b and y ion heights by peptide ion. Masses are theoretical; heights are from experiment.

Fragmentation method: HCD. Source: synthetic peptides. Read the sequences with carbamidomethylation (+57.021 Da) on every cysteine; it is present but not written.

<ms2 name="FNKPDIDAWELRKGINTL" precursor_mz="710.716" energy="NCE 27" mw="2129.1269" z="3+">
<peakList>
<pt peak_mz="132.102" int="50" assignment="y1"/>
<pt peak_mz="233.150" int="60" assignment="y2"/>
<pt peak_mz="262.119" int="160" assignment="b2"/>
<pt peak_mz="347.193" int="20" assignment="y3"/>
<pt peak_mz="390.214" int="50" assignment="b3"/>
<pt peak_mz="457.793" int="30" assignment="y8++"/>
<pt peak_mz="602.293" int="10" assignment="b5"/>
<pt peak_mz="645.393" int="30" assignment="y6"/>
<pt peak_mz="650.872" int="90" assignment="y11++"/>
<pt peak_mz="708.386" int="30" assignment="y12++"/>
<pt peak_mz="764.928" int="70" assignment="y13++"/>
<pt peak_mz="801.494" int="20" assignment="y7"/>
<pt peak_mz="822.441" int="50" assignment="y14++"/>
<pt peak_mz="830.404" int="30" assignment="b7"/>
<pt peak_mz="870.968" int="999" assignment="y15++"/>
<pt peak_mz="892.478" int="20" assignment="b15++"/>
<pt peak_mz="901.441" int="20" assignment="b8"/>
<pt peak_mz="914.578" int="30" assignment="y8"/>
<pt peak_mz="935.015" int="120" assignment="y16++"/>
<pt peak_mz="949.500" int="20" assignment="b16++"/>
<pt peak_mz="992.037" int="10" assignment="y17++"/>
<pt peak_mz="1043.621" int="30" assignment="y9"/>
<pt peak_mz="1229.700" int="30" assignment="y10"/>
<pt peak_mz="1300.737" int="20" assignment="y11"/>
<pt peak_mz="1415.764" int="10" assignment="y12"/>
</peakList>
</ms2>

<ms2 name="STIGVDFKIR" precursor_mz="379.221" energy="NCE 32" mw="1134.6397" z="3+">
<peakList>
<pt peak_mz="175.119" int="240" assignment="y1"/>
<pt peak_mz="189.087" int="210" assignment="b2"/>
<pt peak_mz="282.187" int="320" assignment="y4++"/>
<pt peak_mz="288.203" int="300" assignment="y2"/>
<pt peak_mz="339.700" int="230" assignment="y5++"/>
<pt peak_mz="389.235" int="110" assignment="y6++"/>
<pt peak_mz="416.298" int="400" assignment="y3"/>
<pt peak_mz="417.745" int="400" assignment="y7++"/>
<pt peak_mz="474.287" int="110" assignment="y8++"/>
<pt peak_mz="563.366" int="629" assignment="y4"/>
<pt peak_mz="678.393" int="999" assignment="y5"/>
<pt peak_mz="777.462" int="140" assignment="y6"/>
<pt peak_mz="834.483" int="819" assignment="y7"/>
</peakList>
</ms2>

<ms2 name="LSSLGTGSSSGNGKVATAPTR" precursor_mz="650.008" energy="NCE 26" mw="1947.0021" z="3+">
<peakList>
<pt peak_mz="175.119" int="10" assignment="y1"/>
<pt peak_mz="201.123" int="130" assignment="b2"/>
<pt peak_mz="288.155" int="60" assignment="b3"/>
<pt peak_mz="401.239" int="20" assignment="b4"/>
<pt peak_mz="444.257" int="20" assignment="y4"/>
<pt peak_mz="458.261" int="10" assignment="b5"/>
<pt peak_mz="536.299" int="10" assignment="y11++"/>
<pt peak_mz="545.304" int="40" assignment="y5"/>
<pt peak_mz="559.309" int="10" assignment="b6"/>
<pt peak_mz="579.815" int="30" assignment="y12++"/>
<pt peak_mz="616.341" int="70" assignment="y6"/>
<pt peak_mz="623.331" int="60" assignment="y13++"/>
<pt peak_mz="666.847" int="110" assignment="y14++"/>
<pt peak_mz="695.358" int="330" assignment="y15++"/>
<pt peak_mz="715.410" int="50" assignment="y7"/>
<pt peak_mz="745.882" int="270" assignment="y16++"/>
<pt peak_mz="774.392" int="999" assignment="y17++"/>
<pt peak_mz="830.934" int="170" assignment="y18++"/>
<pt peak_mz="874.450" int="280" assignment="y19++"/>
<pt peak_mz="917.966" int="150" assignment="y20++"/>
</peakList>
</ms2>

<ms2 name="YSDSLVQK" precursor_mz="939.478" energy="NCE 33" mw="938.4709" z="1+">
<peakList>
<pt peak_mz="147.113" int="150" assignment="y1"/>
<pt peak_mz="251.103" int="230" assignment="b2"/>
<pt peak_mz="275.171" int="679" assignment="y2"/>
<pt peak_mz="366.130" int="340" assignment="b3"/>
<pt peak_mz="374.240" int="999" assignment="y3"/>
<pt peak_mz="453.162" int="639" assignment="b4"/>
<pt peak_mz="487.324" int="230" assignment="y4"/>
<pt peak_mz="566.246" int="699" assignment="b5"/>
<pt peak_mz="574.356" int="490" assignment="y5"/>
<pt peak_mz="665.314" int="290" assignment="b6"/>
<pt peak_mz="689.383" int="130" assignment="y6"/>
<pt peak_mz="776.415" int="60" assignment="y7"/>
<pt peak_mz="793.373" int="80" assignment="b7"/>
</peakList>
</ms2>

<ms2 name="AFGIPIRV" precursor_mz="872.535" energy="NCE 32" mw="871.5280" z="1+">
<peakList>
<pt peak_mz="219.113" int="125" assignment="b2"/>
<pt peak_mz="274.187" int="187" assignment="y2"/>
<pt peak_mz="276.134" int="999" assignment="b3"/>
<pt peak_mz="389.218" int="187" assignment="b4"/>
<pt peak_mz="484.324" int="624" assignment="y4"/>
<pt peak_mz="486.271" int="125" assignment="b5"/>
<pt peak_mz="597.408" int="62" assignment="y5"/>
<pt peak_mz="599.355" int="62" assignment="b6"/>
<pt peak_mz="654.430" int="125" assignment="y6"/>
<pt peak_mz="755.456" int="500" assignment="b7"/>
</peakList>
</ms2>

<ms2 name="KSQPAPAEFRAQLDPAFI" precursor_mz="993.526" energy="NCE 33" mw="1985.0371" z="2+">
<peakList>
<pt peak_mz="132.102" int="40" assignment="y1"/>
<pt peak_mz="216.134" int="260" assignment="b2"/>
<pt peak_mz="279.170" int="699" assignment="y2"/>
<pt peak_mz="344.193" int="879" assignment="b3"/>
<pt peak_mz="350.207" int="30" assignment="y3"/>
<pt peak_mz="441.246" int="50" assignment="b4"/>
<pt peak_mz="447.260" int="659" assignment="y4"/>
<pt peak_mz="512.283" int="350" assignment="b5"/>
<pt peak_mz="562.287" int="50" assignment="y5"/>
<pt peak_mz="656.344" int="50" assignment="b12++"/>
<pt peak_mz="680.373" int="40" assignment="b7"/>
<pt peak_mz="712.886" int="80" assignment="b13++"/>
<pt peak_mz="737.888" int="70" assignment="y13++"/>
<pt peak_mz="770.399" int="999" assignment="b14++"/>
<pt peak_mz="809.415" int="70" assignment="b8"/>
<pt peak_mz="818.926" int="40" assignment="b15++"/>
<pt peak_mz="821.933" int="30" assignment="y15++"/>
<pt peak_mz="854.444" int="250" assignment="b16++"/>
<pt peak_mz="927.979" int="110" assignment="b17++"/>
<pt peak_mz="1112.585" int="40" assignment="b10"/>
<pt peak_mz="1177.636" int="190" assignment="y10"/>
<pt peak_mz="1306.679" int="40" assignment="y11"/>
<pt peak_mz="1311.680" int="30" assignment="b12"/>
<pt peak_mz="1377.716" int="30" assignment="y12"/>
<pt peak_mz="1474.769" int="300" assignment="y13"/>
<pt peak_mz="1539.791" int="100" assignment="b14"/>
<pt peak_mz="1545.806" int="50" assignment="y14"/>
<pt peak_mz="1642.859" int="60" assignment="y15"/>
</peakList>
</ms2>

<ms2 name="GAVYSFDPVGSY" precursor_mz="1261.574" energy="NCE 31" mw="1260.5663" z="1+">
<peakList>
<pt peak_mz="182.081" int="60" assignment="y1"/>
<pt peak_mz="228.134" int="330" assignment="b3"/>
<pt peak_mz="269.113" int="30" assignment="y2"/>
<pt peak_mz="326.135" int="80" assignment="y3"/>
<pt peak_mz="391.198" int="70" assignment="b4"/>
<pt peak_mz="425.203" int="40" assignment="y4"/>
<pt peak_mz="478.230" int="80" assignment="b5"/>
<pt peak_mz="522.256" int="999" assignment="y5"/>
<pt peak_mz="637.283" int="140" assignment="y6"/>
<pt peak_mz="740.325" int="50" assignment="b7"/>
<pt peak_mz="837.378" int="50" assignment="b8"/>
<pt peak_mz="936.446" int="40" assignment="b9"/>
<pt peak_mz="993.468" int="30" assignment="b10"/>
<pt peak_mz="1080.500" int="20" assignment="b11"/>
</peakList>
</ms2>

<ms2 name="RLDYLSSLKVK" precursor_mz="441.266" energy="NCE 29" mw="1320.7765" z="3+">
<peakList>
<pt peak_mz="147.113" int="40" assignment="y1"/>
<pt peak_mz="246.181" int="40" assignment="y2"/>
<pt peak_mz="287.700" int="50" assignment="y5++"/>
<pt peak_mz="331.216" int="100" assignment="y6++"/>
<pt peak_mz="374.276" int="80" assignment="y3"/>
<pt peak_mz="374.703" int="20" assignment="b6++"/>
<pt peak_mz="385.219" int="480" assignment="b3"/>
<pt peak_mz="487.360" int="90" assignment="y4"/>
<pt peak_mz="548.283" int="999" assignment="b4"/>
<pt peak_mz="574.392" int="200" assignment="y5"/>
<pt peak_mz="588.343" int="20" assignment="b10++"/>
<pt peak_mz="661.424" int="440" assignment="y6"/>
<pt peak_mz="748.399" int="30" assignment="b6"/>
<pt peak_mz="774.508" int="20" assignment="y7"/>
<pt peak_mz="835.431" int="20" assignment="b7"/>
<pt peak_mz="948.515" int="20" assignment="b8"/>
</peakList>
</ms2>

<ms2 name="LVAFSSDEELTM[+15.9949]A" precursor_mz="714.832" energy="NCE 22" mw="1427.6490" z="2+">
<peakList>
<pt peak_mz="213.160" int="480" assignment="b2"/>
<pt peak_mz="237.090" int="999" assignment="y2"/>
<pt peak_mz="284.197" int="290" assignment="b3"/>
<pt peak_mz="338.138" int="749" assignment="y3"/>
<pt peak_mz="431.265" int="190" assignment="b4"/>
<pt peak_mz="451.222" int="170" assignment="y4"/>
<pt peak_mz="518.297" int="70" assignment="b5"/>
<pt peak_mz="580.265" int="80" assignment="y5"/>
<pt peak_mz="605.329" int="50" assignment="b6"/>
<pt peak_mz="720.356" int="90" assignment="b7"/>
<pt peak_mz="849.399" int="110" assignment="b8"/>
<pt peak_mz="978.441" int="300" assignment="b9"/>
<pt peak_mz="998.398" int="130" assignment="y9"/>
<pt peak_mz="1091.526" int="340" assignment="b10"/>
<pt peak_mz="1145.467" int="80" assignment="y10"/>
<pt peak_mz="1192.573" int="250" assignment="b11"/>
<pt peak_mz="1216.504" int="170" assignment="y11"/>
</peakList>
</ms2>

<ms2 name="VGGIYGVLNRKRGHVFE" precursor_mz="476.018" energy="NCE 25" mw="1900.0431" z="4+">
<peakList>
<pt peak_mz="148.060" int="60" assignment="y1"/>
<pt peak_mz="157.097" int="70" assignment="b2"/>
<pt peak_mz="214.119" int="20" assignment="b3"/>
<pt peak_mz="295.129" int="80" assignment="y2"/>
<pt peak_mz="471.269" int="20" assignment="y12+++"/>
<pt peak_mz="503.292" int="20" assignment="b14+++"/>
<pt peak_mz="525.623" int="120" assignment="y13+++"/>
<pt peak_mz="536.314" int="10" assignment="b15+++"/>
<pt peak_mz="563.318" int="50" assignment="y14+++"/>
<pt peak_mz="582.325" int="240" assignment="y15+++"/>
<pt peak_mz="585.337" int="10" assignment="b16+++"/>
<pt peak_mz="601.332" int="999" assignment="y16+++"/>
<pt peak_mz="628.355" int="30" assignment="y10++"/>
<pt peak_mz="677.889" int="20" assignment="y11++"/>
<pt peak_mz="706.399" int="160" assignment="y12++"/>
<pt peak_mz="754.434" int="80" assignment="b14++"/>
<pt peak_mz="787.931" int="210" assignment="y13++"/>
</peakList>
</ms2>

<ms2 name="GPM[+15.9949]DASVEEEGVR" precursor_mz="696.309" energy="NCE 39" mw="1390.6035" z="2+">
<peakList>
<pt peak_mz="155.081" int="350" assignment="b2"/>
<pt peak_mz="175.119" int="509" assignment="y1"/>
<pt peak_mz="274.187" int="40" assignment="y2"/>
<pt peak_mz="302.117" int="130" assignment="b3"/>
<pt peak_mz="331.209" int="639" assignment="y3"/>
<pt peak_mz="417.144" int="190" assignment="b4"/>
<pt peak_mz="460.251" int="380" assignment="y4"/>
<pt peak_mz="488.181" int="40" assignment="b5"/>
<pt peak_mz="575.213" int="20" assignment="b6"/>
<pt peak_mz="589.294" int="370" assignment="y5"/>
<pt peak_mz="667.798" int="20" assignment="y12++"/>
<pt peak_mz="718.337" int="440" assignment="y6"/>
<pt peak_mz="817.405" int="370" assignment="y7"/>
<pt peak_mz="904.437" int="999" assignment="y8"/>
<pt peak_mz="975.474" int="569" assignment="y9"/>
<pt peak_mz="1090.501" int="569" assignment="y10"/>
<pt peak_mz="1237.536" int="40" assignment="y11"/>
</peakList>
</ms2>

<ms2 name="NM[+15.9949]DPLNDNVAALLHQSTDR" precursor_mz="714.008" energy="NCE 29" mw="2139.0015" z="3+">
<peakList>
<pt peak_mz="175.119" int="120" assignment="y1"/>
<pt peak_mz="262.086" int="420" assignment="b2"/>
<pt peak_mz="290.146" int="20" assignment="y2"/>
<pt peak_mz="372.175" int="90" assignment="y6++"/>
<pt peak_mz="377.113" int="320" assignment="b3"/>
<pt peak_mz="391.194" int="20" assignment="y3"/>
<pt peak_mz="428.717" int="30" assignment="y7++"/>
<pt peak_mz="474.165" int="10" assignment="b4"/>
<pt peak_mz="478.226" int="90" assignment="y4"/>
<pt peak_mz="485.259" int="30" assignment="y8++"/>
<pt peak_mz="520.778" int="30" assignment="y9++"/>
<pt peak_mz="556.296" int="90" assignment="y10++"/>
<pt peak_mz="587.249" int="30" assignment="b5"/>
<pt peak_mz="605.831" int="20" assignment="y11++"/>
<pt peak_mz="606.284" int="140" assignment="y5"/>
<pt peak_mz="662.852" int="90" assignment="y12++"/>
<pt peak_mz="720.365" int="100" assignment="y13++"/>
<pt peak_mz="743.343" int="310" assignment="y6"/>
<pt peak_mz="777.387" int="330" assignment="y14++"/>
<pt peak_mz="816.319" int="20" assignment="b7"/>
<pt peak_mz="833.929" int="110" assignment="y15++"/>
<pt peak_mz="856.427" int="190" assignment="y7"/>
<pt peak_mz="882.455" int="999" assignment="y16++"/>
<pt peak_mz="939.969" int="360" assignment="y17++"/>
<pt peak_mz="969.511" int="130" assignment="y8"/>
<pt peak_mz="1040.548" int="160" assignment="y9"/>
<pt peak_mz="1111.585" int="250" assignment="y10"/>
<pt peak_mz="1171.505" int="20" assignment="b11"/>
<pt peak_mz="1210.654" int="30" assignment="y11"/>
<pt peak_mz="1324.697" int="30" assignment="y12"/>
<pt peak_mz="1439.724" int="30" assignment="y13"/>
<pt peak_mz="1553.767" int="30" assignment="y14"/>
</peakList>
</ms2>